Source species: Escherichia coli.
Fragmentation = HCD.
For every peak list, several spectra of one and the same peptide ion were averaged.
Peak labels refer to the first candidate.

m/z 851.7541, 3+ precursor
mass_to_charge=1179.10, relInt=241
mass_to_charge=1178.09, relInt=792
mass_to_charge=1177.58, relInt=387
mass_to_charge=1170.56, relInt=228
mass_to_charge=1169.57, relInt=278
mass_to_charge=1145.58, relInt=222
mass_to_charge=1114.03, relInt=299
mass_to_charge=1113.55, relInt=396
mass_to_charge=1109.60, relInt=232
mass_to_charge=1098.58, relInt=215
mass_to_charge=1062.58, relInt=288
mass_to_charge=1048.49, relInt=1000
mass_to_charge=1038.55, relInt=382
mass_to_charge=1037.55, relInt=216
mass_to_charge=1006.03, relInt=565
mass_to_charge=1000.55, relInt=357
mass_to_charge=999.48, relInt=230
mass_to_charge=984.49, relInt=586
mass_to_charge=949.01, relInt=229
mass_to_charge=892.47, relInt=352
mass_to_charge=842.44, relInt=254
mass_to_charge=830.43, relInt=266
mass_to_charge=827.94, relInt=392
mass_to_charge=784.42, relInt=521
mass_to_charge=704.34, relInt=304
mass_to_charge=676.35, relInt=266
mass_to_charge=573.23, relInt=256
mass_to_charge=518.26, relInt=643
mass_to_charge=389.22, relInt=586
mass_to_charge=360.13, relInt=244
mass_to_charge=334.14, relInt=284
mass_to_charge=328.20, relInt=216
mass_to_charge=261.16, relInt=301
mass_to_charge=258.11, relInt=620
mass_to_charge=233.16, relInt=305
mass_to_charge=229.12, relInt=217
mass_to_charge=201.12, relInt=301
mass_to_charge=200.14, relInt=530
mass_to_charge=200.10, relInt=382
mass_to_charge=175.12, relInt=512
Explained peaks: 175.12 = y(1) +R; 1048.49 = y(8); 999.48 = y(16)(2+); 200.14 = b(2) +AK; 328.20 = b(3) +Q; 984.49 = y(8)-CH4SO; 704.34 = y(11)-NH3(2+); 830.43 = precursor-CH4SO(3+)
Interpretation: AKQDLEMEALTFKPEEWGM[Oxidation]KR
Confidence: 85%
Chemical formula: C112H177N29O35S2
Calculated monoisotopic mass: 2552.2403 Da
Intensity explained: 24%
Residues whose order the peaks leave open: A1-K2, D4-L5, E6-K13, P14-K20